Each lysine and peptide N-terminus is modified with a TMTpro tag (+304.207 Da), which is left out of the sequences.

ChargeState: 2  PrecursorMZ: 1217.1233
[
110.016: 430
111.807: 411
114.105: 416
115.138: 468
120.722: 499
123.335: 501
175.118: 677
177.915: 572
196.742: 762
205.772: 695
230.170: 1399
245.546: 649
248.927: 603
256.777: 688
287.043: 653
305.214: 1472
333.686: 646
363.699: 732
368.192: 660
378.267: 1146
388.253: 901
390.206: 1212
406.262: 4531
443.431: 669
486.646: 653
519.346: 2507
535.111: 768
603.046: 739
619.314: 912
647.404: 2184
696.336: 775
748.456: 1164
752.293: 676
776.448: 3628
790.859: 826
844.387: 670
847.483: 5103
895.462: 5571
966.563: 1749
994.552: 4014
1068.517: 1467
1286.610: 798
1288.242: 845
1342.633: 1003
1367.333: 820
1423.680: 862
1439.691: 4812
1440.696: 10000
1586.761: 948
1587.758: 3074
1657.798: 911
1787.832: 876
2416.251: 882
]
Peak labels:
- 175.118: y1
- 305.214: intact tag
- 378.267: a1
- 390.206: y3
- 406.262: b1
- 519.346: b2
- 619.314: y5
- 647.404: b3
- 748.456: a4
- 776.448: b4
- 847.483: b5
- 895.462: y7
- 966.563: a6
- 994.552: b6
- 1342.633: y12
- 1439.691: y13
- 1586.761: y14
- 1657.798: y15
Ranked matches:
1) TLQEAFPGAFGDLYTQNTR (confidence 99%)
Chemical formula: C103[13C]7H166N26[15N]2O34
Precursor mass error: +1.0 ppm
Matched intensity: 54%
Backbone bonds with an ion: 11 of 18
From protein: Glypican-1 (Gpc1, Q9QZF2)
Protein's organism: Mus musculus
Neutral mass: 2432.232 Da
Order taken from the database: G8-D12, L13-Y14, T15-Q16, N17-T18

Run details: organism=Mus musculus. Conditions of this sample: strain: C57BL/6J; genotype: wild type; mixed in run: ages 6, 15, 24 and 30 months. Digest: trypsin. MS used: Orbitrap Fusion Lumos.